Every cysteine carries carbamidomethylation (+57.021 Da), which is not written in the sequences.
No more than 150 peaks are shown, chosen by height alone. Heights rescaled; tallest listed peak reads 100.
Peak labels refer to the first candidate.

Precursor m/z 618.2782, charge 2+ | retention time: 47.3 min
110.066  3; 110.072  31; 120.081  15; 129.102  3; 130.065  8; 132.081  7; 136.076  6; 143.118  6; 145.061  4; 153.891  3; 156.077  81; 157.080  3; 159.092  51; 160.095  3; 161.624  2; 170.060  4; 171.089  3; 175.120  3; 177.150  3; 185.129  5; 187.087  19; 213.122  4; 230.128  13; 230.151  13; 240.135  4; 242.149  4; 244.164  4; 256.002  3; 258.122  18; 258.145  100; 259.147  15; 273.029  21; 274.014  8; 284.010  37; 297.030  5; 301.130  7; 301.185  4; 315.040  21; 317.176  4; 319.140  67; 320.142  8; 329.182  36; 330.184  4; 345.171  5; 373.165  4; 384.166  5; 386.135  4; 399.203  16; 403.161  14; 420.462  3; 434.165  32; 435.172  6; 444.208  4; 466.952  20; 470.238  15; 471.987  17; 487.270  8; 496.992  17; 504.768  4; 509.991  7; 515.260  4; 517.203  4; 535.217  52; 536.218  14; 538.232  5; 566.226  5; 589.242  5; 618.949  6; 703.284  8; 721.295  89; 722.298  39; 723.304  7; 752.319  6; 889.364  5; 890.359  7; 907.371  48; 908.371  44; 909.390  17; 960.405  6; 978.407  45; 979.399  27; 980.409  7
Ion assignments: 156.077 (y1) | 319.140 (y2) | 434.165 (y3) | 535.217 (y4) | 721.295 (y5) | 907.371 (y6) | 978.407 (y7) | 145.061 (b2) | 258.145 (b3) | 329.182 (b4) | 515.260 (b5) | 301.130 (y2-H2O) | 517.203 (y4-H2O) | 703.284 (y5-H2O) | 889.364 (y6-H2O) | 960.405 (y7-H2O) | 240.135 (b3-H2O) | 230.151 (a3) | 301.185 (a4) | 487.270 (a5) | 185.129 (internal IA) | 230.128 (internal AW-CO) | 242.149 (internal GIA) | 258.122 (internal AW) | 345.171 (internal WW-CO) | 373.165 (internal WW) | 403.161 (internal WTD) | 566.226 (internal WTDY) | 589.242 (internal WWTD) | 110.072 (imm. H) | 136.076 (imm. Y) | 159.092 (imm. W) | 157.080 (y1 isotope) | 160.095 (imm. W isotope) | 259.147 (b3 isotope) | 320.142 (y2 isotope) | 330.184 (b4 isotope) | 435.172 (y3 isotope) | 536.218 (y4 isotope) | 722.298 (y5 isotope) | 723.304 (y5 2nd isotope) | 908.371 (y6 isotope)
ID: SGIAWWTDYH
Est. probability: 0.99
Molecular formula: C59H74N14O16; Precursor error: +0.9 ppm; Matched intensity: 71%; Precursor neutral mass: 1234.542 Da; Residues the ladder does not order: S1-G2

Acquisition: Species sampled: Homo sapiens. The fragments were produced by HCD.